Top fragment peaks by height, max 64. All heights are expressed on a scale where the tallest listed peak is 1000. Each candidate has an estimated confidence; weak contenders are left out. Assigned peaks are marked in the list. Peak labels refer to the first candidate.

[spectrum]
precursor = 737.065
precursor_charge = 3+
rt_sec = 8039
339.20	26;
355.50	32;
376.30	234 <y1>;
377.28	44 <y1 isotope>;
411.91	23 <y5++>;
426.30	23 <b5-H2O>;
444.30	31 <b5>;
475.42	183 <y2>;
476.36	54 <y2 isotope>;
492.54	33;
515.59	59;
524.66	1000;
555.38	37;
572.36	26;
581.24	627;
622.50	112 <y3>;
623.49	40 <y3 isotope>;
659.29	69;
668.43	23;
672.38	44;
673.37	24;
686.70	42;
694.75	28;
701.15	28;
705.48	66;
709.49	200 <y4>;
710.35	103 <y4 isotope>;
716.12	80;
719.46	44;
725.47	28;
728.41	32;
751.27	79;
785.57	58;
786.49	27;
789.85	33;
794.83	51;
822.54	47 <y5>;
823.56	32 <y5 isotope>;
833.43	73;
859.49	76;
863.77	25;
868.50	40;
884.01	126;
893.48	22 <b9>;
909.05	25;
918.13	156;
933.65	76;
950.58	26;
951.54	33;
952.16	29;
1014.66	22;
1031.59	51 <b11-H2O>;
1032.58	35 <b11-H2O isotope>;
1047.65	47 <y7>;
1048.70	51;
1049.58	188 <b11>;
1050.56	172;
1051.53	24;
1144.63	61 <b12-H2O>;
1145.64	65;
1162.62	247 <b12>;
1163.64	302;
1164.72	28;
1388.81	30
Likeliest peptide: TSGVVTSC[Carbamidomethyl]TGVLPQLSM[Oxidation]VK[TMT6plex] [0.99]
Formula: C91[13C]4H166N23[15N]O31S2; Monoisotopic mass: 2208.1697 Da; Backbone bonds with an ion: 9 of 18; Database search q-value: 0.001; From protein: DNA replication licensing factor MCM2 (MCM2, P49736); Location: 308-326; Taxon: Homo sapiens

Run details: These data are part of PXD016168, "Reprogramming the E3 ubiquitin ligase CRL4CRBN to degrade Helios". Species: Homo sapiens. The sample: run type: fraction series; strain: Jurkat; material: cells; health: T-cell acute lymphoblastic leukemia cell line; time: 4 hours; tmt channels: vehicle (DMSO) x3, ALV1 1 µM, ALV2 1 µM; fraction: 14. Protease for the digest: trypsin. Spectra were acquired by CID fragmentation; the instrument was Orbitrap Fusion Lumos. Expect fragment mass errors of up to 0.5 m/z.